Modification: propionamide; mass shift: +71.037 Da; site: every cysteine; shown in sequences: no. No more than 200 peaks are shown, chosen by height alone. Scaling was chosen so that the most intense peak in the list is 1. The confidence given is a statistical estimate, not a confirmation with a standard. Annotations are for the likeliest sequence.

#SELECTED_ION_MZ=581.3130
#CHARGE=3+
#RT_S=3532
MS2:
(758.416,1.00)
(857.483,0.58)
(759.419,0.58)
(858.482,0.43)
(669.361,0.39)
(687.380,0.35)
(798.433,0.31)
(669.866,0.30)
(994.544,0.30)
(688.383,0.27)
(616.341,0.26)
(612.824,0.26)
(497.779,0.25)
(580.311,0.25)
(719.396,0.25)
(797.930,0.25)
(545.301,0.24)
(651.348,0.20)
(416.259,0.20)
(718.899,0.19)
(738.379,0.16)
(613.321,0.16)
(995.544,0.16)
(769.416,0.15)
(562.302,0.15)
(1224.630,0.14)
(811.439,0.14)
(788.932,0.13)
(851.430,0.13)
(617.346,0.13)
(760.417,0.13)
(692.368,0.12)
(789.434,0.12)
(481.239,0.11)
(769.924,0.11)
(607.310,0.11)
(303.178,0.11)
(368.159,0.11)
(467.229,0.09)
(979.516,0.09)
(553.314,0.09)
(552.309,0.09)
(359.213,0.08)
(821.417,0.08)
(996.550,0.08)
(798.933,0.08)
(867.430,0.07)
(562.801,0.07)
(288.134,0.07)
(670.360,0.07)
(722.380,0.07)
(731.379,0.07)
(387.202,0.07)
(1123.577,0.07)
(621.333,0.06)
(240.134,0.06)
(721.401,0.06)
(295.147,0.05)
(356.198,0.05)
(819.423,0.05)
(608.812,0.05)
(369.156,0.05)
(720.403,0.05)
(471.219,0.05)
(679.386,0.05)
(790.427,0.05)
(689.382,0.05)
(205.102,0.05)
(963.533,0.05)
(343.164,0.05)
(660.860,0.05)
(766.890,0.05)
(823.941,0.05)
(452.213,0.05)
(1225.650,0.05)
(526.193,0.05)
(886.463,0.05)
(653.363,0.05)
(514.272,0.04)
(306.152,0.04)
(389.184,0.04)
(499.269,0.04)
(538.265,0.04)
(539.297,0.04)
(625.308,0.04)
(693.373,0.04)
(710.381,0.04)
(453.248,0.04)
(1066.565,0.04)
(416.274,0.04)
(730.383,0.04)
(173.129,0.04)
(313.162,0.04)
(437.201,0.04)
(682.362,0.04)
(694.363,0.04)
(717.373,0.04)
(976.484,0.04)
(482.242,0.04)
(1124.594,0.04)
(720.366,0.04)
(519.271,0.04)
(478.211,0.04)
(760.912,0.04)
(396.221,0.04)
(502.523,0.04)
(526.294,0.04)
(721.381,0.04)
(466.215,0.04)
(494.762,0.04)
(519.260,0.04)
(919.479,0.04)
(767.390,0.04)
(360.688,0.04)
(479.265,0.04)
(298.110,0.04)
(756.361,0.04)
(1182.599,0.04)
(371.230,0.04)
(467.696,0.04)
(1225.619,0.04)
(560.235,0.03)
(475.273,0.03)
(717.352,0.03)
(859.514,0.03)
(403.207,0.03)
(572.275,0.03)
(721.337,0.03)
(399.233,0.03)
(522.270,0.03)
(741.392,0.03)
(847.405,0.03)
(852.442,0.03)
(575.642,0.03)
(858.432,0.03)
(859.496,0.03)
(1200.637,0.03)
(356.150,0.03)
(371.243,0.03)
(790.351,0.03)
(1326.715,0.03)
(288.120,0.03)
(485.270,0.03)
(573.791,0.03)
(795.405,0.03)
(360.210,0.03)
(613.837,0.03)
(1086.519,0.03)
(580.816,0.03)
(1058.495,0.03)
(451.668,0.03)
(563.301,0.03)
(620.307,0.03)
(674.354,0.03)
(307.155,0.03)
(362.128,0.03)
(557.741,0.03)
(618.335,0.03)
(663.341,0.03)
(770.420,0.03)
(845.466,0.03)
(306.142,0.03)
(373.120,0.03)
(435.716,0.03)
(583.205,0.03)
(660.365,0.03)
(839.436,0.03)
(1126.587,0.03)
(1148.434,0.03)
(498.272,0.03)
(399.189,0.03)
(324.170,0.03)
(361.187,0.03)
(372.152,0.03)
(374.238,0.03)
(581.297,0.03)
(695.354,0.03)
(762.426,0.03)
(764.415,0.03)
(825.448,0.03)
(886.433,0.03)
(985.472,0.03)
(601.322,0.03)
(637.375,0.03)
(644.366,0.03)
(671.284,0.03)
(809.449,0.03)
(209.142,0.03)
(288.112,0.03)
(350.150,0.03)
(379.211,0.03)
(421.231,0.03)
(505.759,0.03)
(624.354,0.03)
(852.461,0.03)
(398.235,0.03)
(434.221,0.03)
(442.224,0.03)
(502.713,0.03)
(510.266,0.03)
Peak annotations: y8+ = 758.416, y9+ = 857.483, y8+ 13C = 759.419, y9+ 13C = 858.482, y13++ = 669.361, y7+ = 687.380, y16++ 13C = 798.433, y13++ 13C = 669.866, y10+ = 994.544, y7+ 13C = 688.383, y6+ = 616.341, y12++ = 612.824, y10++ = 497.779, y14++ 13C = 719.396, y16++ = 797.930, y5+ = 545.301, y4+ = 416.259, y14++ = 718.899, y12++ 13C = 613.321, y10+ 13C = 995.544, y15++ = 769.416, y11++ = 562.302, y12+ = 1224.630, y16-H2O++ = 788.932, y6+ 13C = 617.346, y8+ 13C2 = 760.417, y16-H2O++ 13C = 789.434, int LTEH = 481.239, y15++ 13C = 769.924, y3+ = 303.178, int TEH = 368.159, y10+ 13C2 = 996.550, y16++ 13C2 = 798.933, b8-H2O+ = 867.430, y11++ 13C = 562.801, b3-H2O+ = 288.134, b4-H2O+ = 387.202, y11+ = 1123.577, y7+ 13C2 = 689.382, y13-NH3++ = 660.860, y14-NH3++ = 710.381, b7-H2O+ = 730.383, int LTEH 13C = 482.242, b14++ = 720.366, b10-H2O++ = 519.271, int GTVL = 371.230, y4-NH3+ = 399.233, y8-NH3+ = 741.392, prec-NH3+++ = 575.642, y11++ 13C2 = 563.301, y15++ 13C2 = 770.420, b3+ = 306.142, y13-H2O++ = 660.365, b11+ = 1126.587, b6-H2O+ = 601.322, int HVAA = 379.211, b8-H2O++ = 434.221
Peptide candidates:
1. FGTVLTEHVAAAELGAR (confident, 99%)
Calculated monoisotopic mass: 1740.9159 Da; Precursor error: +0.7 ppm; Cleavages seen: 14 of 16; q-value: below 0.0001; Organism: Homo sapiens; Precursor neutral mass: 1740.917 Da; Residues whose order the peaks leave open: G15-R17

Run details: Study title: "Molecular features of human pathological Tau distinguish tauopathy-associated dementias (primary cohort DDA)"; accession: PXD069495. Taxon: Homo sapiens. Experimental condition: material: cerebral cortex; clinical group: chronic traumatic encephalopathy; extract: sarkosyl-insoluble fraction. Digestion protease: trypsin. Acquisition instrument: timsTOF Pro.